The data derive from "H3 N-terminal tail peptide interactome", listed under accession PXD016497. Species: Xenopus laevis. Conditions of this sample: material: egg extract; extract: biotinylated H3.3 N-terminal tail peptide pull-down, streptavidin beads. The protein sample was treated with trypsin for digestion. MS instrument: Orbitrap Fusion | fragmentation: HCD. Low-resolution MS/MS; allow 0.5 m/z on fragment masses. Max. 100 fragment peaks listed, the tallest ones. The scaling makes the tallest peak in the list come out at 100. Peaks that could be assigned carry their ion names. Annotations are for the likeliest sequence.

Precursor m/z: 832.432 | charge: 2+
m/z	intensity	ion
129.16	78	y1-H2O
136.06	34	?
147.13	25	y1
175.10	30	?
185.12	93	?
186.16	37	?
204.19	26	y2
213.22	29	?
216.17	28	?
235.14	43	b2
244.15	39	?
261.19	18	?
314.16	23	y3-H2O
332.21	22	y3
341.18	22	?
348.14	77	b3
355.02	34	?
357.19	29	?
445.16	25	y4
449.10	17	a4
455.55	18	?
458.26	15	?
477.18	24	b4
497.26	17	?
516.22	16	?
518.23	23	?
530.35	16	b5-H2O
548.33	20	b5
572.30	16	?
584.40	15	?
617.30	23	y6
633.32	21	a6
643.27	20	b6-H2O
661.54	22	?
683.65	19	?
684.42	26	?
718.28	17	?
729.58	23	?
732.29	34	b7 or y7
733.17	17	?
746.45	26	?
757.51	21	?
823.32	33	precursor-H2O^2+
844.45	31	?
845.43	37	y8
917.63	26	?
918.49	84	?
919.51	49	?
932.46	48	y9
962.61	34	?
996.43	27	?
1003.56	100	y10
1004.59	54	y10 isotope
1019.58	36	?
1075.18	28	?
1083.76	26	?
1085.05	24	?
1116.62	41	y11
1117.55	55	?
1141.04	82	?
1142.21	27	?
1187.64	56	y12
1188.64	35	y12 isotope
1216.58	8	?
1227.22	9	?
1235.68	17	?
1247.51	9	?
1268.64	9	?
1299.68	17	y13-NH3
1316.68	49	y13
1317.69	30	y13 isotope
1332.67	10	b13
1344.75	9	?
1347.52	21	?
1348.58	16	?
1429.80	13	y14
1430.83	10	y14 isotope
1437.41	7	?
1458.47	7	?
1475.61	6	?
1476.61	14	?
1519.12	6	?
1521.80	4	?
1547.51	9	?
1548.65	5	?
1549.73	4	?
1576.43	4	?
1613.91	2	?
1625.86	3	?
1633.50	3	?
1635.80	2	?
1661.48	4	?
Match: M[Oxidation]SIEALASLDGDLKGK (0.99)
Mods: oxidation on M1; Formula: C70H122N18O26S; Monoisotopic mass: 1662.8498 Da; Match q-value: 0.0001; Residues the ladder does not order: M1-S2, L9-D10, G11-D12